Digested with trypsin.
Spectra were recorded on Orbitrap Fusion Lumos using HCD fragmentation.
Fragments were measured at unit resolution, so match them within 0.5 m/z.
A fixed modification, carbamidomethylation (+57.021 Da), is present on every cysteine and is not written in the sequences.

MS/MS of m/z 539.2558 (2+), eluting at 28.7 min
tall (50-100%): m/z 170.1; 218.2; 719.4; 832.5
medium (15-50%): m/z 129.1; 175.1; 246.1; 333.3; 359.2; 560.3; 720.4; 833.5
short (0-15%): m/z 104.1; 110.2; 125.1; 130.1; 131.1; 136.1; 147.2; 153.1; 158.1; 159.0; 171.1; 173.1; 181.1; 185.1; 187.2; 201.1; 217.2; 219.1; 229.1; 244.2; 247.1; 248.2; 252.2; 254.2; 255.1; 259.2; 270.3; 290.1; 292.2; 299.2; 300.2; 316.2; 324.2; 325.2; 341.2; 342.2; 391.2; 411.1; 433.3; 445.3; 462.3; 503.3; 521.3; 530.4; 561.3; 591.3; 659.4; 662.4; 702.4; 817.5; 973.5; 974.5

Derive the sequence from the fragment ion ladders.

Precursor m/z 539.2558 at 2+ works out to 1076.497 Da neutral mass.

Reading from the C-terminal end, the y series starts at water plus a proton (19.018):
y1 175.1: +156.1 = R
y3 333.3: +158.2 = a gap that fits A + S, or G + T (order open)
y4 462.3: +129.0 = E
y5 591.3: +129.0 = E
y6 662.4: +71.1 = A
y7 719.4: +57.0 = G
y8 832.5: +113.1 = L/I
Between the last y ion and the whole peptide (MH+): 245.0 = a gap that fits M + N (order open)

Beginning at a proton (1.007), read the b ions from the N-terminus:
b2 246.1: +245.1 = a gap that fits M + N (order open)
b3 359.2: +113.1 = L/I

From these steps alone: [gap 245.1]LGAEE[gap 158.2]R. Read L as L or I.

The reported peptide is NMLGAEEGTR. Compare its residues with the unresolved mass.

NM weighs 245.083, for the gap of 245.1.
GT weighs 158.069, for the gap of 158.2.
The whole peptide comes to 1076.492 Da, against 1076.497 measured.

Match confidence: confident, 99%
Fragment assignments:
y1 +R: 175.1
y3 +GT: 333.3
y4 +E: 462.3
y5 +E: 591.3
y6 +A: 662.4
y7 +G: 719.4
y8 +L: 832.5
b2 +NM: 246.1
b3 +L: 359.2
y1-NH3: 158.1
y2-NH3: 259.2
y3-NH3: 316.2
y4-NH3: 445.3
y7-NH3: 702.4
b2-NH3: 229.1
b3-H2O: 341.2
b3-NH3: 342.2
a2: 218.2
prec-H2O²⁺: 530.4
imm M: 104.1
y7+i: 720.4
y8+i: 833.5